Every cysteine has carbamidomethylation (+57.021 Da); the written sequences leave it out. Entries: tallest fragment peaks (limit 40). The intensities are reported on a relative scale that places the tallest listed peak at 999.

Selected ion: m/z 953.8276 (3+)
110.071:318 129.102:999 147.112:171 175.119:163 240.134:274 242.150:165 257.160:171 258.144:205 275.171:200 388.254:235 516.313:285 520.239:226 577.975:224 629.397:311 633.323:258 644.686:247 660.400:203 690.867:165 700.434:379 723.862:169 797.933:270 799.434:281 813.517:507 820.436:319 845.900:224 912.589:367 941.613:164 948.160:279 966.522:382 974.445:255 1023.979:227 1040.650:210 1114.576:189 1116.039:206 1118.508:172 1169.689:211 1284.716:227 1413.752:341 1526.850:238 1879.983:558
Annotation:
147.112 y1
275.171 y2
388.254 y3
516.313 y4
629.397 y5
700.434 y6
813.517 y7
912.589 y8
1040.650 y9
1169.689 y10
1284.716 y11
1413.752 y12
1526.850 y13
258.144 b2
520.239 b4
633.323 b5
1118.508 b9
723.862 b12 2+
845.900 b14 2+
974.445 b16 2+
1023.979 b17 2+
1116.039 b19 2+
129.102 y1-H2O
257.160 y2-H2O
240.134 b2-H2O
948.160 precursor-NH3 3+
242.150 internal-LQ
Peptide: KEFDINQQN[+0.9840]SKIEDEQVLALQLQK - possible or KEFDIN[+0.9840]QQNSKIEDEQVLALQLQK - unlikely or KEFDINQQ[+0.9840]NSKIEDEQVLALQLQK - unlikely or KEFDINQ[+0.9840]QNSKIEDEQVLALQLQK - unlikely
Protein match: Myosin-6 (MYH6, P13533)
Taxon: Homo sapiens

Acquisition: Sample organism: Homo sapiens. Sample conditions: material: right atrium biopsy; clinical group: mitral valve regurgitation; fraction: 6. Digestion protease: trypsin. The instrument in this experiment was Q Exactive; ions were fragmented by HCD.